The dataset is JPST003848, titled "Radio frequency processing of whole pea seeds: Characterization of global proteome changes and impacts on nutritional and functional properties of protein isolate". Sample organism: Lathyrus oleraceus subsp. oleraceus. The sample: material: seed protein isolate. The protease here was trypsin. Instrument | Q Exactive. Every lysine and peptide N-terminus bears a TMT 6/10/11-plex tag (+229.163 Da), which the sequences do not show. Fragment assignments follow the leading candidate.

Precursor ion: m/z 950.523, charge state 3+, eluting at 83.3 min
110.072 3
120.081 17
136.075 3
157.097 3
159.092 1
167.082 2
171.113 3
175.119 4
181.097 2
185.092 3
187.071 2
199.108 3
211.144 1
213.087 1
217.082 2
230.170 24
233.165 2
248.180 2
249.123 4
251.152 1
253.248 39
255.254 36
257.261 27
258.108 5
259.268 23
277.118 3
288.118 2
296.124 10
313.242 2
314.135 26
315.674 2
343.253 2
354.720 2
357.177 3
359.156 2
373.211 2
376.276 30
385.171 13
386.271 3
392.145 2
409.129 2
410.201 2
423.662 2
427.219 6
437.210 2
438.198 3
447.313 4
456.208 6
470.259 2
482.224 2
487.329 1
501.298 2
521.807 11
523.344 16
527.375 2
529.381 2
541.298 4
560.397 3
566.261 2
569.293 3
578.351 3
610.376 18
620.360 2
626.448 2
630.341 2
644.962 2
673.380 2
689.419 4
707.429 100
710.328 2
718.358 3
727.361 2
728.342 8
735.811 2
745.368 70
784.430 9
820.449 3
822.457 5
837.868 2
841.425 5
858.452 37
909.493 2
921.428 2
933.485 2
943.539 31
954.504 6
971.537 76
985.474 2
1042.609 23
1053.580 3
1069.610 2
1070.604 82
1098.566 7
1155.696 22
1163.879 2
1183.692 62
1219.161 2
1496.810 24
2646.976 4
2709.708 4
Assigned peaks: {"376.28": "y1 +K", "523.34": "y2 +F", "610.38": "y3 +S", "707.43": "y4 +P", "822.46": "y5 +D", "1098.57": "y7 +FE", "386.27": "b1 +R", "501.30": "b2 +D", "251.15": "b2²⁺", "630.34": "b3 +E", "315.67": "b3²⁺", "745.37": "b4 +D", "858.45": "b5 +L", "971.54": "b6 +L", "1070.60": "b7 +V", "1183.69": "b8 +L", "1496.81": "b11 +PTD", "784.43": "b12²⁺ +A", "689.42": "y4-H2O", "933.49": "y6-H2O", "727.36": "b4-H2O", "728.34": "b4-NH3", "841.43": "b5-NH3", "954.50": "b6-NH3", "1053.58": "b7-NH3", "943.54": "a6", "1042.61": "a7", "1155.70": "a8", "157.10": "int PS-CO", "167.08": "int PS-H2O", "171.11": "int PT-CO", "181.10": "int PT-H2O", "185.09": "int PS", "187.07": "int DA", "199.11": "int PT", "211.14": "int LP", "213.09": "int DP", "217.08": "int TD", "249.12": "int FE-CO", "258.11": "int DAA", "277.12": "int FE", "288.12": "int TDA", "296.12": "int PTD-H2O", "314.14": "int PTD", "359.16": "int TDAA", "385.17": "int PTDA", "392.15": "int FED", "427.22": "int LPTD", "456.21": "int PTDAA", "569.29": "int PTDAAL", "120.08": "imm(F)", "230.17": "intact tag"}
Putative IDs: {"RDEDLLVLPTDAALFEDPSFK": 0.90}
Modified residues: only the fixed ones
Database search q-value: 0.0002
Neutral mass: 2848.547 Da